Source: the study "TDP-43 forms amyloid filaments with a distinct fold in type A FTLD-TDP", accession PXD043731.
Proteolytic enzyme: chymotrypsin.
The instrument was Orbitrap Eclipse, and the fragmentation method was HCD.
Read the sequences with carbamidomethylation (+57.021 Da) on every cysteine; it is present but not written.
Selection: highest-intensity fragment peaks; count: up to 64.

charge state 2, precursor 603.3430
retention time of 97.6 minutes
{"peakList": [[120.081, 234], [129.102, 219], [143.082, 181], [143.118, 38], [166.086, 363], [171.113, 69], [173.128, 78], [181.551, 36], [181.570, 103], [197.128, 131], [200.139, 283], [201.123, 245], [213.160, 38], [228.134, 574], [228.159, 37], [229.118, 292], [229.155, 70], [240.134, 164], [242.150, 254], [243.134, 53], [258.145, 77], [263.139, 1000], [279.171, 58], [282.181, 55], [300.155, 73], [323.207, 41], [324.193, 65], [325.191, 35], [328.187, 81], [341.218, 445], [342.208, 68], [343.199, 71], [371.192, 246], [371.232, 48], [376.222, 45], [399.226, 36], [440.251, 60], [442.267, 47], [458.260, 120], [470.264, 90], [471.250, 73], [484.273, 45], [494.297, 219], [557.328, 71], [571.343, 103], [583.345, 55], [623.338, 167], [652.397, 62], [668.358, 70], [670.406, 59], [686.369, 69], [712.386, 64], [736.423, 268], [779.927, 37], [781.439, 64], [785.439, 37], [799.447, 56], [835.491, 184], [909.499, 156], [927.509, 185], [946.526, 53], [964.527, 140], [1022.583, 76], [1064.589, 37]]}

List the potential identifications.
  AAVEVLEKSLF, 0.99

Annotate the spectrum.
120.081 immonium F | 143.082 b2 | 166.086 y1 | 242.150 b3 | 279.171 y2 | 300.155 internal AVE | 328.187 internal VEV | 343.199 a4 | 371.192 b4 | 371.232 internal LEK | 399.226 internal AVEV | 442.267 a5 | 458.260 internal LEKS | 470.264 b5 | 494.297 y4 | 583.345 b6 | 623.338 y5 | 712.386 b7 | 736.423 y6 | 835.491 y7 | 909.499 b9-H2O | 927.509 b9 | 946.526 y8-H2O | 964.527 y8 | 1022.583 b10-H2O

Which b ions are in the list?
b2, b3, b4, b5, b6, b7 and b9.